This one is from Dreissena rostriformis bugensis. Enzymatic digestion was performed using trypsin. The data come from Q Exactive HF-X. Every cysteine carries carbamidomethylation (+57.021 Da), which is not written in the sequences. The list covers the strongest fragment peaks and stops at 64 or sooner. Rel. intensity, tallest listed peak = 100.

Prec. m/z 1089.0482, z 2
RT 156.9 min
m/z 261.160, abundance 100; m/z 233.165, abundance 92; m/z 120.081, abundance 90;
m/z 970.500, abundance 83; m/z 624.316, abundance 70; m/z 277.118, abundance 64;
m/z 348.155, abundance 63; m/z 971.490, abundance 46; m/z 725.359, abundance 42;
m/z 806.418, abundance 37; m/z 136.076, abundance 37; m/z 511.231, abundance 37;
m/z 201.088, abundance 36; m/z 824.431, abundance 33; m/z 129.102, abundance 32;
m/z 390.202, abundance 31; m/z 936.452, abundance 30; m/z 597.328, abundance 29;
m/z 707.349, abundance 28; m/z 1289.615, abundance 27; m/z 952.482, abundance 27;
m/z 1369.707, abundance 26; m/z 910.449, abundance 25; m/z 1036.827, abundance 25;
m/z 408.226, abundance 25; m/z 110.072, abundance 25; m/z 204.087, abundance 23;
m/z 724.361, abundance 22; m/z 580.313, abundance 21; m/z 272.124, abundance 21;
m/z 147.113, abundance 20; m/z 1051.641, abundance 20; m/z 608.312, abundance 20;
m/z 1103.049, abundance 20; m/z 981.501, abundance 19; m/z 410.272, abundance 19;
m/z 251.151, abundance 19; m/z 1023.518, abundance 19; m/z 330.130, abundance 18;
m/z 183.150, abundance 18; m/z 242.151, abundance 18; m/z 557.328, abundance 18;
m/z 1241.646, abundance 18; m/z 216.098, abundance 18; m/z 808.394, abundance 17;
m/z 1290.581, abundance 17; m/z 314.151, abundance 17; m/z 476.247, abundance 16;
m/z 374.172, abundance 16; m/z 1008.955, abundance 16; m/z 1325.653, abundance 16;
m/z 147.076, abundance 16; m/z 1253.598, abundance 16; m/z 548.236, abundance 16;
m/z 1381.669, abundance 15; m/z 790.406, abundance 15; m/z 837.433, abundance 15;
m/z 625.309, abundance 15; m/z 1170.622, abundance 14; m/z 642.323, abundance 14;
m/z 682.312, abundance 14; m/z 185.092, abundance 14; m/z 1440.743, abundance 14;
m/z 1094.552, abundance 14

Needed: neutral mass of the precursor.
The value is 2176.082 Da, the product of (m/z − 1.00728) and 2.

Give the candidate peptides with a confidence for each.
{"FLFEAEAGAASIPFEHLTVQ": 0.99}

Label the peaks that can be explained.
- b2, 261.160
- a2, 233.165
- immonium F, 120.081
- y8, 970.500
- internal-PFEHL, 624.316
- internal-FEA, 348.155
- internal-PFEHLT, 725.359
- internal-PFEH, 511.231
- internal-LFE, 390.202
- b9, 936.452
- y5, 597.328
- y8-H2O, 952.482
- y13, 1369.707
- b3, 408.226
- immonium H, 110.072
- y5-NH3, 580.313
- internal-AEA, 272.124
- b5, 608.312
- internal-EAE, 330.130
- y11, 1241.646
- b7, 808.394
- internal-PFE, 374.172
- y1, 147.076
- y10, 1170.622
- y14, 1440.743

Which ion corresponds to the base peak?
The ion b2 accounts for m/z 261.160: the first 2 residues (FL), charge 1+.